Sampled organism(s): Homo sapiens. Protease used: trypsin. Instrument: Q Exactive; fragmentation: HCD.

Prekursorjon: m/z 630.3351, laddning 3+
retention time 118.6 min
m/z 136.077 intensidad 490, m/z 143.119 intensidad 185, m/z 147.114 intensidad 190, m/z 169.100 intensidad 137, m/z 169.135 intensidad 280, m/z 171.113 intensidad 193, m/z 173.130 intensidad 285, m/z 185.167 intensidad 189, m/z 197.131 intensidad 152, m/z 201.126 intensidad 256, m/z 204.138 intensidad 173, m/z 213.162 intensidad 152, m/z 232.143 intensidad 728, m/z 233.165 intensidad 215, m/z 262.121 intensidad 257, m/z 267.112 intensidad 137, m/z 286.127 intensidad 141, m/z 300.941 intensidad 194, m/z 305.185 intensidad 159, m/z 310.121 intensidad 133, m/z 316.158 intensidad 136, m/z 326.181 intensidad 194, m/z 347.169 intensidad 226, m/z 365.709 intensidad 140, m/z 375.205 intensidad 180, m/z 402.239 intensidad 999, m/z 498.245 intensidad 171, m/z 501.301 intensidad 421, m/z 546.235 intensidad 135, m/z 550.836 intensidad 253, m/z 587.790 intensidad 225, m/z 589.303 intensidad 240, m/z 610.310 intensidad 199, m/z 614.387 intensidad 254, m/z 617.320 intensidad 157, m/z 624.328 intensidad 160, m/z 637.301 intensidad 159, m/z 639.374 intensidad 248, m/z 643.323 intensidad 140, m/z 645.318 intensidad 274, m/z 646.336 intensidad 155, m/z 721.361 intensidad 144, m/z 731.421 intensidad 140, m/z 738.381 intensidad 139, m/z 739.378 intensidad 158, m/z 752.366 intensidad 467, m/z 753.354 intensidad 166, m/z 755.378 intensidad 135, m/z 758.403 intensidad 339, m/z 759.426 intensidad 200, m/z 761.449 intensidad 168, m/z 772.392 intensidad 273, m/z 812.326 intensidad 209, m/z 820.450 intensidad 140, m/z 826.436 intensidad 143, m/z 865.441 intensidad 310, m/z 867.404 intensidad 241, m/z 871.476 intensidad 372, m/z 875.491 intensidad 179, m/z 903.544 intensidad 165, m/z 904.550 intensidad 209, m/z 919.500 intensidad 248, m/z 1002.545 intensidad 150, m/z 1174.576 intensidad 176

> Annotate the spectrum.
147.114 y1 +K, 204.138 y2 +G, 305.185 y3 +T, 402.239 y4 +P, 501.301 y5 +V, 614.387 y6 +I, 761.449 y7 +F, 875.491 y8 +N, 286.127 b3 +MGP, 610.310 b7, 867.404 b9 +QE, 624.328 parent-H2O^3, 375.205 int NFI

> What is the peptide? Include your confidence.
- MGPPGGLQEFNFIVPTGK, confident

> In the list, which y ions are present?
y1, y2, y3, y4, y5, y6, y7 and y8.

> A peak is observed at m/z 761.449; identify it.
That's y7 at m/z 761.449, in other words the last 7 residues (FIVPTGK), charge 1+.

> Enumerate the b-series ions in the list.
b3, b7 and b9.

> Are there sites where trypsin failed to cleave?
Missed cleavages: none.